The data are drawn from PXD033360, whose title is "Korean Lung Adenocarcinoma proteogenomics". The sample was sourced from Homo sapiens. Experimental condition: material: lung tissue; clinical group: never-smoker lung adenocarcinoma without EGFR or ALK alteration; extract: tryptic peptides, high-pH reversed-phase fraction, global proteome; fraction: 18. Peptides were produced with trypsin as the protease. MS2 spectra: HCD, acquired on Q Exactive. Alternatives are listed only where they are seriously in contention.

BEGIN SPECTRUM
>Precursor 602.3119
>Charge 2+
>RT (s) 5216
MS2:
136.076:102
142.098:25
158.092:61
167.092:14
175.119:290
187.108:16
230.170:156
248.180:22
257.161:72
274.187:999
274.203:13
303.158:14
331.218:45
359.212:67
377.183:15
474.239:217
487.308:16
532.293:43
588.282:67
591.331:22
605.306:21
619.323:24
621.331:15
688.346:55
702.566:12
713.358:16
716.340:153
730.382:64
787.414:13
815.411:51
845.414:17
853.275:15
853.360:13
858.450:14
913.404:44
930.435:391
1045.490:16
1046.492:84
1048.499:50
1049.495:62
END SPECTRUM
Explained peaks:
* 158.092 = y1-NH3
* 175.119 = y1
* 230.170 = whole tag
* 257.161 = y2-NH3
* 274.187 = y2
* 331.218 = a1
* 359.212 = b1
* 474.239 = b2
* 588.282 = b3
* 688.346 = a4
* 713.358 = y6-NH3
* 716.340 = b4
* 730.382 = y6
* 787.414 = a5
* 815.411 = b5
* 845.414 = y7
* 913.404 = b6-NH3
* 930.435 = b6
Candidate sequences:
#1 [+229.1629]-EDNQVDVR 99%
Mods: a TMT 6/10/11-plex tag on the N-terminus | Molecular formula: C46[13C]4H83N14[15N]O19 | Calculated mass: 1202.6094 Da | Error: -0.1 ppm | Backbone bonds with an ion: 7 of 7 | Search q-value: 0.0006 | Protein: Zinc finger MYND domain-containing protein 11 (ZMYND11, Q15326) | Position in protein: 302-309 | Protein's organism: Homo sapiens | Neutral mass: 1202.609 Da | Order not fixed by the main ion series: none